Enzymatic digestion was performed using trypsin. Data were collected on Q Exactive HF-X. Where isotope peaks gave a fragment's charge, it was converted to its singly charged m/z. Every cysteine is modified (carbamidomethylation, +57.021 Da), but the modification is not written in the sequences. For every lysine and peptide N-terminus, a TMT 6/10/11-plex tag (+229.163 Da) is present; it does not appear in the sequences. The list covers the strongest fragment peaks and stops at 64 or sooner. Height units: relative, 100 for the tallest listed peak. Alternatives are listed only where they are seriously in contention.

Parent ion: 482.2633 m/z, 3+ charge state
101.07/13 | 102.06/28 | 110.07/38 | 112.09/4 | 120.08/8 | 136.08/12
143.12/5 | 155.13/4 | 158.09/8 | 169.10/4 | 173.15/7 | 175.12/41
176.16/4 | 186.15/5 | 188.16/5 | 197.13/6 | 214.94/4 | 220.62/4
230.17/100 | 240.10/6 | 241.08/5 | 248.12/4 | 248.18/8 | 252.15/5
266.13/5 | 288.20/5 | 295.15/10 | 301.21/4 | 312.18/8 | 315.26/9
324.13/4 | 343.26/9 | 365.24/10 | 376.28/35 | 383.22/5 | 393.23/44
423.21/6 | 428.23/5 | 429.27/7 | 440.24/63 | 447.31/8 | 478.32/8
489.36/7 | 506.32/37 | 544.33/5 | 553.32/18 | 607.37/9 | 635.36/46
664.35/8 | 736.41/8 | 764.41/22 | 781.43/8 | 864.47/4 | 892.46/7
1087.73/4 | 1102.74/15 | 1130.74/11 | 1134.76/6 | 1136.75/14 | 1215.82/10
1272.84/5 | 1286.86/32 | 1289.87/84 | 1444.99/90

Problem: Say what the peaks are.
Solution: 175.12 y1; 312.18 y2; 383.22 y3; 440.24 y4; 220.62 y4++; 553.32 y5; 393.23 b1; 506.32 b2; 635.36 b3; 764.41 b4; 892.46 b5; 158.09 y1-NH3; 295.15 y2-NH3; 423.21 y4-NH3; 664.35 y6-NH3; 365.24 a1; 478.32 a2; 607.37 a3; 736.41 a4; 864.47 a5; 266.13 GAH internal; 101.07 immonium Q; 102.06 immonium E; 110.07 immonium H; 112.09 immonium R-NH3; 136.08 immonium Y; 230.17 whole tag

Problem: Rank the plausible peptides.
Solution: YLEEQIGAHR
Probability correct: 0.99

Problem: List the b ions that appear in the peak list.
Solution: b1, b2, b3, b4 and b5.

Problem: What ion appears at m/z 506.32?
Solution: Assignment for m/z 506.32: b2, i.e. the first 2 residues (YL), charge 1+.

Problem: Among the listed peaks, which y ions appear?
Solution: y1, y2, y3, y4 and y5.